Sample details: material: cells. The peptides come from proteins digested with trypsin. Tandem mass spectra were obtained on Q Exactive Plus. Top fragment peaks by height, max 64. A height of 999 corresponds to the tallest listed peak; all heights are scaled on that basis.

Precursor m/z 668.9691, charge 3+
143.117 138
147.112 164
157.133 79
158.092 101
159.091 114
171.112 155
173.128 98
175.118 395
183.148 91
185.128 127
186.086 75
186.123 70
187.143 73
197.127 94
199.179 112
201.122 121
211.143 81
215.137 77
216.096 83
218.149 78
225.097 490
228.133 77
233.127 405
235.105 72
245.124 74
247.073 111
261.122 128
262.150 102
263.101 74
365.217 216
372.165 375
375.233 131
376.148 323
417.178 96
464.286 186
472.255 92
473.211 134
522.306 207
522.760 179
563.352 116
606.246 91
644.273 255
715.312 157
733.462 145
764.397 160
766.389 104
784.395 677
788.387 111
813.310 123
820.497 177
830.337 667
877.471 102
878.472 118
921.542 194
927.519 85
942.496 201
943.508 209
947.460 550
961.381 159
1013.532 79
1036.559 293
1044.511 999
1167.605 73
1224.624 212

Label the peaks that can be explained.
175.12 y(1)
262.15 y(2)
375.23 y(3)
522.31 y(4)
784.40 y(6)
947.46 y(7)
1044.51 y(8)
522.76 y(8)(2+)
225.10 b(2)
372.17 b(3)
473.21 b(4)
644.27 b(6)
715.31 b(7)
830.34 b(8)
961.38 b(9)
158.09 y(1)-NH3
245.12 y(2)-NH3
766.39 y(6)-H2O
813.31 b(8)-NH3
173.13 internal LS-CO
186.09 internal NA
201.12 internal LS
233.13 internal PY-CO
235.11 internal DF-CO
247.07 internal DM
261.12 internal PY
263.10 internal DF
376.15 internal PYD

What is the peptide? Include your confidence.
SHFTGNADMPYDFFLSR 0.99

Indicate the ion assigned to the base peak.
At m/z 1044.511 the ion is y(8), which denotes the last 8 residues (PYDFFLSR), charge 1+.

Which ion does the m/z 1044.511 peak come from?
At m/z 1044.511 the ion is y(8), which denotes the last 8 residues (PYDFFLSR), charge 1+.